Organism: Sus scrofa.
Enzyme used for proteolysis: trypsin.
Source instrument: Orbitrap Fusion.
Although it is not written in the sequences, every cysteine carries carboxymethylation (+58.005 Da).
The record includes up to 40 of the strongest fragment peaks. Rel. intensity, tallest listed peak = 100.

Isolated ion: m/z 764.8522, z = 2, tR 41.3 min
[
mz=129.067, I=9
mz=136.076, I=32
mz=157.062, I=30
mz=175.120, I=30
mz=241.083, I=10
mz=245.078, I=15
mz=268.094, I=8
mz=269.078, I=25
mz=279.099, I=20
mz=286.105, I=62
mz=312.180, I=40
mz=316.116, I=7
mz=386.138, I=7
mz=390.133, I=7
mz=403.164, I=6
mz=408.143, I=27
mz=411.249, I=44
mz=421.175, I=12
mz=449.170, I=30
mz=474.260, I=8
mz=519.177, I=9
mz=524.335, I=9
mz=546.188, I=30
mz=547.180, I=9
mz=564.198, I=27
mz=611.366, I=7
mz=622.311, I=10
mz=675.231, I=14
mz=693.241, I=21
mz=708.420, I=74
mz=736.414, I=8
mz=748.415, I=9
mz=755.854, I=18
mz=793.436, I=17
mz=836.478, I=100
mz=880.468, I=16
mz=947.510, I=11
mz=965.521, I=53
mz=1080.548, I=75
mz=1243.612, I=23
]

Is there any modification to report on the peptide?
Yes: formylation on the N-terminus.

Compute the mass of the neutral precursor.
Neutral mass: 1527.690 Da; formula: (m/z − 1.00728) × 2.

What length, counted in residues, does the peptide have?
Residue count: 13.

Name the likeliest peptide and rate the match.
(fo)-QEYDEAGPSIVHR [very likely]

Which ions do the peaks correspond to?
y1 175.120; y2 312.180; y3 411.249; y4 524.335; y5 611.366; y6 708.420; y8 836.478; y9 965.521; y10 1080.548; y11 1243.612; y11²⁺ 622.311; b1 157.062; b2 286.105; b3 449.170; b4 564.198; b5 693.241; y7-NH3 748.415; y9-H2O 947.510; y9-H2O²⁺ 474.260; b2-H2O 268.094; b2-NH3 269.078; b4-H2O 546.188; b5-H2O 675.231; a1 129.067; a3 421.175; precursor-H2O²⁺ 755.854; internal DE 245.078; internal YD 279.099; internal DEA 316.116; internal EYD-H2O 390.133; internal EYD 408.143; immonium Y 136.076

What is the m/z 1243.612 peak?
The peak at m/z 1243.612 is the ion y11, which here means the last 11 residues (YDEAGPSIVHR), charge 1+.

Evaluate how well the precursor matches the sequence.
We calculate m/z 764.8550, so the error is -3.6 ppm.

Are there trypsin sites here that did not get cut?
Missed cleavages: none.